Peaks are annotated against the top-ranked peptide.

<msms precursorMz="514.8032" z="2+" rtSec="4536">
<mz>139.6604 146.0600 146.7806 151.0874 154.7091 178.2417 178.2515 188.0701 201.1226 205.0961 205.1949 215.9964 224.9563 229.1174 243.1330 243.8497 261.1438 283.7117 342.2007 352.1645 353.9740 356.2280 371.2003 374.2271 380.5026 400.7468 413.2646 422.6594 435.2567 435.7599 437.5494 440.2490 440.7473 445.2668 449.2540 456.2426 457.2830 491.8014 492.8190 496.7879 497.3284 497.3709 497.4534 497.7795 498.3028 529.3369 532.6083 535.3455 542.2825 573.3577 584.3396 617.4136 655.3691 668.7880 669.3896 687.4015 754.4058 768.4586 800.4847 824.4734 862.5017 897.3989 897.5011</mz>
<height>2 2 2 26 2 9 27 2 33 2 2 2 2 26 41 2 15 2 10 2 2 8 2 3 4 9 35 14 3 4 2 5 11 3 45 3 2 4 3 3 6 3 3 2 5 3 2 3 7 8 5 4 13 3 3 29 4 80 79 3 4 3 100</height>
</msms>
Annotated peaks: 261.1438 y2 +EL | 374.2271 y3 +L | 445.2668 y4 +A | 573.3577 y5 +K | 687.4015 y6 +N | 800.4847 y7 +L | 400.7468 y7(2+) | 457.2830 y8(2+) +I | 229.1174 b2 +DI | 342.2007 b3 +L | 456.2426 b4 +N | 584.3396 b5 +K | 655.3691 b6 +A | 768.4586 b7 +L | 897.5011 b8 +E | 449.2540 b8(2+) | 243.1330 y2-18 | 669.3896 y6-18 | 440.2490 b8-18(2+) | 201.1226 a2 | 356.2280 internal LNK
Assignment: DILNKALEL
ID confidence: 0.99
Mods: none | Chemical formula: C46H81N11O15 | Precursor error: +0.5 ppm | Backbone bonds with an ion: 8 of 8 | Species: Homo sapiens | Neutral mass: 1027.592 Da | Order taken from the database: none

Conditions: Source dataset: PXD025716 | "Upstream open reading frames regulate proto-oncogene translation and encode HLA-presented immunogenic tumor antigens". Taxon: Homo sapiens. Digestion protocol: none (no protease). Ion dissociation was performed by CID.